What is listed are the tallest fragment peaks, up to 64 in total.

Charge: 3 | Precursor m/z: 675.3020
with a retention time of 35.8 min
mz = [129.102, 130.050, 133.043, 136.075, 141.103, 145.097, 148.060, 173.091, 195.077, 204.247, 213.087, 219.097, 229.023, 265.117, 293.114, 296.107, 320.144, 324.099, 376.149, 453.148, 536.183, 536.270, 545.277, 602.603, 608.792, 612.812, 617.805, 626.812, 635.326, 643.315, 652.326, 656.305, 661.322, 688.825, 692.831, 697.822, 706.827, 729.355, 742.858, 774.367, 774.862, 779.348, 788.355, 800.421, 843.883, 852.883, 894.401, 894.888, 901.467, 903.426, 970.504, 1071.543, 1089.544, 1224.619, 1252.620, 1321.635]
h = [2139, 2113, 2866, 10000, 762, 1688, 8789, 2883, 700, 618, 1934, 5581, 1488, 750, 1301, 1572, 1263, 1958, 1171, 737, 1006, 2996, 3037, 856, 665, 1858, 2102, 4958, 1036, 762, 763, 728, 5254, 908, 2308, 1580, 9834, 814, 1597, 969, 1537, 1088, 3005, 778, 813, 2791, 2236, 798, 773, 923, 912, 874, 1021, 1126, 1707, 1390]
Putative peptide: KTTRTPDTSTYC[Carbamidomethyl]YETAE
P(correct): 99%
Molecular formula: C84H130N22O34S
Calculated mass: 2022.8841 Da
Error: +0.1 ppm
Cleavages seen: 9 of 16
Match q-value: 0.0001
Order not fixed by the main ion series: K1-D7, S9-T10
Peak annotations:
y1 +E: 148.060
y2 +A: 219.097
y3 +T: 320.144
b7: 800.421
b8 +T: 901.467
b10 +ST: 1089.544
b10^2: 545.277
b11 +Y: 1252.620
b11^2: 626.812
b12^2 +C[Carbamidomethyl]: 706.827
b13^2 +Y: 788.355
b14^2 +E: 852.883
y1-H2O: 130.050
b9-H2O: 970.504
b10-H2O: 1071.543
b10-H2O^2: 536.270
b11-H2O^2: 617.805
b12-H2O^2: 697.822
b13-H2O^2: 779.348
b14-H2O^2: 843.883
b15-H2O^2: 894.401
b15-NH3^2: 894.888
a11: 1224.619
int(TA-CO): 145.097
int(TA): 173.091
int(PD): 213.087
int(TY): 265.117
int(YE): 293.114
int(YC[Carbamidomethyl]-CO): 296.107
int(YC[Carbamidomethyl]): 324.099
C(cam) immonium: 133.043
Y immonium: 136.075

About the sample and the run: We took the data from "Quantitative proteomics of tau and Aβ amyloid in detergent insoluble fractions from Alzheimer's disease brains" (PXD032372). The sample originates from Homo sapiens. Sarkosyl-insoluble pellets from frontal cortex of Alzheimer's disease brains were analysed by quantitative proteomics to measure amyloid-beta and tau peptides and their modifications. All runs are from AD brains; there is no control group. Recorded for this sample: material: frontal cortex; clinical group: Alzheimer's disease. Enzyme: Lys-N. Instrument: Orbitrap Eclipse (fragmentation by HCD).